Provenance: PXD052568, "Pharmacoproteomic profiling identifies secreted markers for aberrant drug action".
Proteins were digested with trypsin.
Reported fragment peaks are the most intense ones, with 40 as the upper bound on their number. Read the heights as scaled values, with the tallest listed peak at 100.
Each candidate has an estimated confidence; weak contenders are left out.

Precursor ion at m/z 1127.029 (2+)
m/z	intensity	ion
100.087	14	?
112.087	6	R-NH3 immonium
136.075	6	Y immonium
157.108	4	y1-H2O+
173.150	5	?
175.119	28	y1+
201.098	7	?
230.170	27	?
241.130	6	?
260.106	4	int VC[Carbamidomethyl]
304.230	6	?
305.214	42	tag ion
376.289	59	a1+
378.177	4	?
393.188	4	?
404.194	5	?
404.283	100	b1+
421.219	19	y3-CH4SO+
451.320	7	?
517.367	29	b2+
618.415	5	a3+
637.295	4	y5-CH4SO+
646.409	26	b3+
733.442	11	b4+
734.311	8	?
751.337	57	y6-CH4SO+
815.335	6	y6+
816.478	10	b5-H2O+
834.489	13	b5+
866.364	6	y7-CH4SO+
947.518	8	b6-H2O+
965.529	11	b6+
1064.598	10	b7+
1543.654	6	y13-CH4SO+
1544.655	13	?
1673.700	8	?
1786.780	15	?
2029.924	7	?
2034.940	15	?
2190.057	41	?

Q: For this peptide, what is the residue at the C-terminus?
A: R (arginine).

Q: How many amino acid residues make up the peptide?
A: Number of residues: 16.

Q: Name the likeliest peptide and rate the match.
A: [TMTpro]-VLESTMVC[Carbamidomethyl]VDNSEYM[Oxidation]R (99%)

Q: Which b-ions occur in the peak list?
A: b1, b2, b3, b4, b5, b6 and b7.

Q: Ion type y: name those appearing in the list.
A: y1 and y6.

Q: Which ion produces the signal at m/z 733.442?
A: At m/z 733.442 the ion is b4+, which denotes the first 4 residues (VLES), charge 1+.

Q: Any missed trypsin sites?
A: None.